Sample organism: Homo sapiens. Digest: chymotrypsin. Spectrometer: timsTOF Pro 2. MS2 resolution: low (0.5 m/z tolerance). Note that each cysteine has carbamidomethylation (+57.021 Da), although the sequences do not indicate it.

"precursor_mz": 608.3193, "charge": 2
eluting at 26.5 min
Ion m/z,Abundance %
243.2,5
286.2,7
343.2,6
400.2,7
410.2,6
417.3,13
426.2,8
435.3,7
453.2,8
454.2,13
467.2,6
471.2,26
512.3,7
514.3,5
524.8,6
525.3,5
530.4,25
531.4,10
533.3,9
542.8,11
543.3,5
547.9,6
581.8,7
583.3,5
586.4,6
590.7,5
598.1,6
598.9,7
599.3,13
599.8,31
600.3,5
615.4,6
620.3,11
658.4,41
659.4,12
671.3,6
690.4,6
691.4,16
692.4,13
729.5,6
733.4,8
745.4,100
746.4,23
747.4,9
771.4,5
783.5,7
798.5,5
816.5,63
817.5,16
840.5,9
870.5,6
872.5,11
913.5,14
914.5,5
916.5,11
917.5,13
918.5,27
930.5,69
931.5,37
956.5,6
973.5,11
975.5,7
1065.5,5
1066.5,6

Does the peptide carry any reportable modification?
The answer is no.

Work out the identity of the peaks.
  417.3 y3
  530.4 y4
  658.4 y5
  745.4 y6
  816.5 y7
  930.5 y8
  286.2 b3
  471.2 b5
  542.8 b10++
  243.2 y2-H2O
  512.3 y4-H2O
  798.5 y7-H2O
  913.5 y8-NH3
  453.2 b5-H2O
  454.2 b5-NH3
  1066.5 b10-H2O
  771.4 a8
  599.3 precursor-H2O++
  531.4 y4 isotope
  659.4 y5 isotope
  746.4 y6 isotope
  817.5 y7 isotope
  914.5 y8-NH3 isotope
  931.5 y8 isotope

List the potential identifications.
DGLNASQIREL (confidence 99%)

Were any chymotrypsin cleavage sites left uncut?
1, on the C-terminal side of L3.

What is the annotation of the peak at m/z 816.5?
mz=816.5; ion=y7; description=the last 7 residues (ASQIREL), charge 1+